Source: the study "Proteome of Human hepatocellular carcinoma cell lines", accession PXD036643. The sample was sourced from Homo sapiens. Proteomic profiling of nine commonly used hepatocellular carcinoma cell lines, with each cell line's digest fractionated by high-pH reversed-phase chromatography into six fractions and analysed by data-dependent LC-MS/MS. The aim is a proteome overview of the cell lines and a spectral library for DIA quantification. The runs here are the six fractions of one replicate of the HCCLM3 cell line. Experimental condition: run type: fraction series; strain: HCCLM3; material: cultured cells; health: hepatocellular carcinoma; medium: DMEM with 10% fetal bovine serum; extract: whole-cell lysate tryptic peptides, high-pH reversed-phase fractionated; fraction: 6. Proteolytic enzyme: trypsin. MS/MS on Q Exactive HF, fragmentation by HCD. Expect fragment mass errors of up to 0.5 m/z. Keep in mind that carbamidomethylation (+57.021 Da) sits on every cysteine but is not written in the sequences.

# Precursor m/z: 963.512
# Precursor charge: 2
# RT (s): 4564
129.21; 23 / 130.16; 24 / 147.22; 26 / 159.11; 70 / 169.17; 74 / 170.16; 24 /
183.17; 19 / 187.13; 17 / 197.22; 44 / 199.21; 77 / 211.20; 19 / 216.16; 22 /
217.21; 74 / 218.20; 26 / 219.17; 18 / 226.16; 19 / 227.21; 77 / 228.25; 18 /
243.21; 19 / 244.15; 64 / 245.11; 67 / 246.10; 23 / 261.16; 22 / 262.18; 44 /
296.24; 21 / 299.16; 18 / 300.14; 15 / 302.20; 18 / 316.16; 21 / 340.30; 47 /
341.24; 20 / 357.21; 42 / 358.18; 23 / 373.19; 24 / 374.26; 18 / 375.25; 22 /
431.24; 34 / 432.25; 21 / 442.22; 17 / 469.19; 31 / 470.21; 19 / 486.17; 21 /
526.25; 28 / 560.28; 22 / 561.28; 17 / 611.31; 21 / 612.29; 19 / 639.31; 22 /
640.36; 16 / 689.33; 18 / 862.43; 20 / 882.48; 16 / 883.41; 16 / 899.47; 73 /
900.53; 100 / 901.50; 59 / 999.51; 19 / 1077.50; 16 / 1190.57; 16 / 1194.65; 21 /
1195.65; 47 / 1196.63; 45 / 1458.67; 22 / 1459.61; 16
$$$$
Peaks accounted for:
147.22  y1 +K
262.18  y2 +D
375.25  y3 +I
469.19  y8++
1458.67  y13
227.21  b2 +LL
340.30  b3 +L
862.43  b8
1077.50  b10 +QS
1190.57  b11 +L
129.21  y1-H2O
130.16  y1-NH3
199.21  a2
1459.61  y13 isotope
Best candidate: LLLQGEADQSLLTFIDK with a sodium ion in place of a proton (+21.982 Da) (unlocalised) (fairly confident)
From protein: DNA-dependent protein kinase catalytic subunit (PRKDC, P78527); Protein positions: 3051-3067; Organism: Homo sapiens; Observed mass: 1925.009 Da